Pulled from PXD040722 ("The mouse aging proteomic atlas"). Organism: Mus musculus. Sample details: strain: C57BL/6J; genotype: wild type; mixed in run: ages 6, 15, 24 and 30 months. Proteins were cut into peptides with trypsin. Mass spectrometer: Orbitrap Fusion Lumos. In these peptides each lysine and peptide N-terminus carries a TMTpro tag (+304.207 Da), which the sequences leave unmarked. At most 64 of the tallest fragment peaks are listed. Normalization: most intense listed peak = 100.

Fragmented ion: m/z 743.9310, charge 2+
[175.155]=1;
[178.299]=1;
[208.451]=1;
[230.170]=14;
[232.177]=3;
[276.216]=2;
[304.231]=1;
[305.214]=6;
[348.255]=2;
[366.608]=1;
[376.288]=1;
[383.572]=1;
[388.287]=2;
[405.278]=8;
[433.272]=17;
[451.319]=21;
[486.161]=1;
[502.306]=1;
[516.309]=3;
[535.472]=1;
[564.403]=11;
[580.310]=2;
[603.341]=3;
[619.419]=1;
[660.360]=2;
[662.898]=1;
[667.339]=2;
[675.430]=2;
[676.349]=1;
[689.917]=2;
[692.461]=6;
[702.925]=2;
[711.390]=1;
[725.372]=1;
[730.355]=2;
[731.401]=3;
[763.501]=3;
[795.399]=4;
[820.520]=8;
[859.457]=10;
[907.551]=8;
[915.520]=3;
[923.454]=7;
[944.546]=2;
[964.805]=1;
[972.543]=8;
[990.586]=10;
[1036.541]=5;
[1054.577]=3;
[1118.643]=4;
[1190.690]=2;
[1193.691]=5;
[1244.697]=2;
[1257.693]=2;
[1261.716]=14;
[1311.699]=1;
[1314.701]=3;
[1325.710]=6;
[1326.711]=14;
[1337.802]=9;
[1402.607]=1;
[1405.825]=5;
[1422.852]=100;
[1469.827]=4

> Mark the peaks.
[(451.319, "y1 +K"), (564.403, "y2 +I"), (692.461, "y3 +Q"), (763.501, "y4 +A"), (820.520, "y5 +G"), (907.551, "y6 +S"), (1054.577, "y7 +M[+15.9949]"), (433.272, "b1 +Q"), (580.310, "b2 +M[+15.9949]"), (667.339, "b3 +S"), (795.399, "b5 +GA"), (923.454, "b6 +Q"), (1036.541, "b7 +I"), (675.430, "y3-NH3"), (990.586, "y7-CH4SO"), (516.309, "b2-CH4SO"), (603.341, "b3-CH4SO"), (660.360, "b4-CH4SO"), (731.401, "b5-CH4SO"), (859.457, "b6-CH4SO"), (972.543, "b7-CH4SO"), (405.278, "a1"), (305.214, "cleaved tag")]

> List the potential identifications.
QM[+15.9949]SGAQIK (99%)

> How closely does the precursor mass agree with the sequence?
The m/z calculates to 743.9308, so the error is +0.3 ppm.